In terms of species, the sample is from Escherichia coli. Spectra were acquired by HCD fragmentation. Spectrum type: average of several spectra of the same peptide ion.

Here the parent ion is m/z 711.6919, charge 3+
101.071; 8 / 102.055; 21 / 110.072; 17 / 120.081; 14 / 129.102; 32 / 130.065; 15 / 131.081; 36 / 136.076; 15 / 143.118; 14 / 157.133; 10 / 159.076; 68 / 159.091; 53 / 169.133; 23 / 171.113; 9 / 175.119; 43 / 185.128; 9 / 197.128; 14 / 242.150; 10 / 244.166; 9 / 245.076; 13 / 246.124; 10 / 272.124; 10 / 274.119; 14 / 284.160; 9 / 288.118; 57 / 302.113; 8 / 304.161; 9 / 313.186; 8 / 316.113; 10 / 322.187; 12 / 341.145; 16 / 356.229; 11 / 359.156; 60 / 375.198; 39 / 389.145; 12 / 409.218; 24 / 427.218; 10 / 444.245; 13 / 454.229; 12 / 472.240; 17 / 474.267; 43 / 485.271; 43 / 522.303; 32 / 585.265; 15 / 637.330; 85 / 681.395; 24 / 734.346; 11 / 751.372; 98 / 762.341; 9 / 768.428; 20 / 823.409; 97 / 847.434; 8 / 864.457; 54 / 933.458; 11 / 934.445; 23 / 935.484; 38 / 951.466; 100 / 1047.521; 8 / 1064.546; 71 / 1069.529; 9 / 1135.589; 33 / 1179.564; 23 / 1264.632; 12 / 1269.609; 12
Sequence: GGKLEPVSWDEALNYVAER
Confidence in the match: 99%
Other possibilities: none
Intensity explained: 47%
Source protein: Formate dehydrogenase H (fdhF, P07658)
Taxon: Escherichia coli
Assigned peaks:
- y1 +R, 175.119
- y2 +E, 304.161
- y3 +A, 375.198
- y4 +V, 474.267
- y5 +Y, 637.330
- y6 +N, 751.372
- y7 +L, 864.457
- y10 +DEA, 1179.564
- b4, 356.229
- b5 +E, 485.271
- b7 +PV, 681.395
- b8 +S, 768.428
- b10 +WD, 1069.529
- b12 +EA, 1269.609
- y6-17, 734.346
- y7-17, 847.434
- internal-VA-28, 143.118
- internal-AL-28, 157.133
- internal-PV-28, 169.133
- internal-VA, 171.113
- internal-AL, 185.128
- internal-PV, 197.128
- internal-DE, 245.076
- internal-SW-28, 246.124
- internal-SW, 274.119
- internal-PVS, 284.160
- internal-WD, 302.113
- internal-DEA, 316.113
- internal-SWD, 389.145
- internal-PVSWD, 585.265
- immonium E, 102.055
- immonium Y, 136.076
- immonium W, 159.091